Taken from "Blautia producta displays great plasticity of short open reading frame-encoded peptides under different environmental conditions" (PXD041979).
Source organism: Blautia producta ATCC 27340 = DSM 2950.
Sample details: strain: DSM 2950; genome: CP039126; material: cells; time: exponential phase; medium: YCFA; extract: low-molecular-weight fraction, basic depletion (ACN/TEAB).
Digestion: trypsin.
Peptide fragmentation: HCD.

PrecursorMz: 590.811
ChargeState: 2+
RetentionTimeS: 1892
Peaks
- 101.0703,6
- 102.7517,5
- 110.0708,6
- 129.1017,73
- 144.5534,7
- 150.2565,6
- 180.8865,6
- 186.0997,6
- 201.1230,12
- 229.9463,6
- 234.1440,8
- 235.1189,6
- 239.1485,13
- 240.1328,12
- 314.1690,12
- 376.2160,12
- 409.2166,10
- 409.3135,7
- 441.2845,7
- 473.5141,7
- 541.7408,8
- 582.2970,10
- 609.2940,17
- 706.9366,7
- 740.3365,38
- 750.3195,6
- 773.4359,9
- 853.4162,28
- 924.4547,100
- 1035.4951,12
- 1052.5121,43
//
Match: KQAIMAEYAR
Estimated confidence: firm
Runners-up: none found
Mods: none
Theoretical neutral mass: 1179.6070 Da
Bonds covered: 6 of 9
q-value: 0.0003
Observed mass: 1179.607 Da
Residues the ladder does not order: A6-E7, Y8-R10
Peak annotations:
y8: 924.4547
y9: 1052.5121
y6: 740.3365
y7: 853.4162
y5: 609.2940
b2-H2O: 239.1485
b2-NH3: 240.1328
y9-NH3: 1035.4951
precursor-NH3²⁺: 582.2970
y3: 409.2166
imm Q: 101.0703